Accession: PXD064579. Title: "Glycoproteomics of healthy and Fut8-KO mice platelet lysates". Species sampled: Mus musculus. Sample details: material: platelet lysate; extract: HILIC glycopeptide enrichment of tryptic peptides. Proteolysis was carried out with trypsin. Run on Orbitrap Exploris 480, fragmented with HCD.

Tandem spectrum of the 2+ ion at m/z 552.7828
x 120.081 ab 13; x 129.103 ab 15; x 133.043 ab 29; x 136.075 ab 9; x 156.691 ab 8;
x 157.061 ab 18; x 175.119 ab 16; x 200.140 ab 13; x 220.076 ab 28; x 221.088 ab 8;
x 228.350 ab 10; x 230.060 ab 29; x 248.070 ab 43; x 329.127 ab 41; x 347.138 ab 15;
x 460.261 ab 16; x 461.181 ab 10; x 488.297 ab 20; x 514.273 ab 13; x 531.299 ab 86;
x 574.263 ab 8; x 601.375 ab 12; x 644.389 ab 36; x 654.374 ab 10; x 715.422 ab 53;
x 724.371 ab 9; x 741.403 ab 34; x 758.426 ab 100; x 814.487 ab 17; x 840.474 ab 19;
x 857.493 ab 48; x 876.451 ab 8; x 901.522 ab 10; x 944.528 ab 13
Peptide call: C[Carbamidomethyl]SVNLANK[Carbamyl]R - very likely, 90%
Intensity explained: 71% | Cleavages seen: 7 of 8 | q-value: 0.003 | Protein: Four and a half LIM domains protein 1 (Fhl1, P97447) | Residues the ladder does not order: N7-K8
Fragment annotation: 175.119 (y1); 460.261 (y3); 531.299 (y4); 644.389 (y5); 758.426 (y6); 857.493 (y7); 944.528 (y8); 248.070 (b2); 347.138 (b3); 461.181 (b4); 574.263 (b5); 514.273 (y4-NH3); 741.403 (y6-NH3); 840.474 (y7-NH3); 230.060 (b2-H2O); 329.127 (b3-H2O); 133.043 (a1); 220.076 (a2)